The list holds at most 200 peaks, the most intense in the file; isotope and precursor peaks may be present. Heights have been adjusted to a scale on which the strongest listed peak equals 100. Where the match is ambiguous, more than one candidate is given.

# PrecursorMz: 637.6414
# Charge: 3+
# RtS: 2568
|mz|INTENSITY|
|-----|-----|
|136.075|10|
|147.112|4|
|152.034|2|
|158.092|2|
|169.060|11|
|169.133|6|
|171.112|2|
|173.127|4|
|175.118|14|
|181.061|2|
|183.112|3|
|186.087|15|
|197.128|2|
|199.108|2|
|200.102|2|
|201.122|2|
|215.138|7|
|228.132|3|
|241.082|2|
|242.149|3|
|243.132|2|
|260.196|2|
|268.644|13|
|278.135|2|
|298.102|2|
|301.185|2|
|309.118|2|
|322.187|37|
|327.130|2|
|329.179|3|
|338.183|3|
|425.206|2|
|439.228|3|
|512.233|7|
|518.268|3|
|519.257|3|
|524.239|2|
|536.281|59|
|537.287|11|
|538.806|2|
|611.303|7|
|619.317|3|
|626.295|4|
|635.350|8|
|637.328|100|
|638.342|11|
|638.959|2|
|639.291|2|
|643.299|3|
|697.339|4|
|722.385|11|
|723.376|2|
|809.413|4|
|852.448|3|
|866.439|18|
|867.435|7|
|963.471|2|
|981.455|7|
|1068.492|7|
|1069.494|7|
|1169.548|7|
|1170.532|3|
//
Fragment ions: 136.075 = immonium Y; 158.092 = a2; 169.060 = b2-NH3; 169.133 = int. VP-CO; 171.112 = int. GI; 173.127 = int. VT-CO; 175.118 = y1; 183.112 = int. VT-H2O; 186.087 = b2; 197.128 = int. VP; 199.108 = int. PT; 201.122 = int. VT; 242.149 = int. AGI; 268.644 = y4^2; 298.102 = b3-NH3; 329.179 = int. SAGI; 338.183 = y2; 425.206 = y8-NH3^2; 439.228 = y3; 518.268 = y4-H2O; 519.257 = y4-NH3; 536.281 = y4; 537.287 = y4 isotope; 626.295 = y12-NH3^2; 635.350 = y5; 643.299 = b7; 722.385 = y6; 809.413 = y7; 866.439 = y8; 867.435 = y8 isotope; 981.455 = y9; 1068.492 = y10; 1069.494 = y10 isotope; 1169.548 = y11
Best hit: GQESAGIVTSDGSSVPTYR - 0.99
Precursor error: +0.3 ppm
Explained intensity: 54%
Order not fixed by the main ion series: G1-Q2, E3-I7

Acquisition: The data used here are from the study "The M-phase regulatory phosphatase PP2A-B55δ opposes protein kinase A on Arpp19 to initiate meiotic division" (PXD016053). Species: Xenopus laevis. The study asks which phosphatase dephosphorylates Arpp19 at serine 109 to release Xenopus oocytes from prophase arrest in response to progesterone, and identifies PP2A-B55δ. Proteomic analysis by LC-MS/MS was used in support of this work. The digestion used trypsin. Acquired on Q Exactive Plus.